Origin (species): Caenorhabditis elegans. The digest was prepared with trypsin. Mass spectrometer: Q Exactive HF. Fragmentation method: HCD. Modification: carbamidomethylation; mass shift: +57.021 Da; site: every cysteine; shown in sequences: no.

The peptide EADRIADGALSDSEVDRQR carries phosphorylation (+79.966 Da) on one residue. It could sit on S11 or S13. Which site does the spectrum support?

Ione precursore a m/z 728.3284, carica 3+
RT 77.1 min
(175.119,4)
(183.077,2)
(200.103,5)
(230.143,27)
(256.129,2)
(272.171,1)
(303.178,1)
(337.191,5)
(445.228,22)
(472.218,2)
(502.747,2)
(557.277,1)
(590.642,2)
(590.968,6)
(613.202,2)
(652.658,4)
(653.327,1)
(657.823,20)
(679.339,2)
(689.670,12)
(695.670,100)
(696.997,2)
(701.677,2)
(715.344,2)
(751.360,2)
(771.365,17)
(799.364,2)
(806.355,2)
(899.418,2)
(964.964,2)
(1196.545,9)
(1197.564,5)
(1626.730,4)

The assignment to S11 agrees with y7 2+ at 445.228 and y8 2+ at 502.747, while the assignment to S13 does not. Assigned site S11: EADRIADGALS[+79.9663]DSEVDRQR.

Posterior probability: 99%
Identified fragments:
695.670,parent-H3PO4 3+
230.143,y3 2+
445.228,y7 2+
657.823,y12-H3PO4 2+
771.365,b7
1196.545,b12-H3PO4
337.191,y5 2+
175.119,y1
1626.730,b16-H3PO4
715.344,y13-H3PO4 2+
502.747,y8 2+
899.418,b9
472.218,b4
183.077,b2-H2O
557.277,y4-NH3
303.178,y2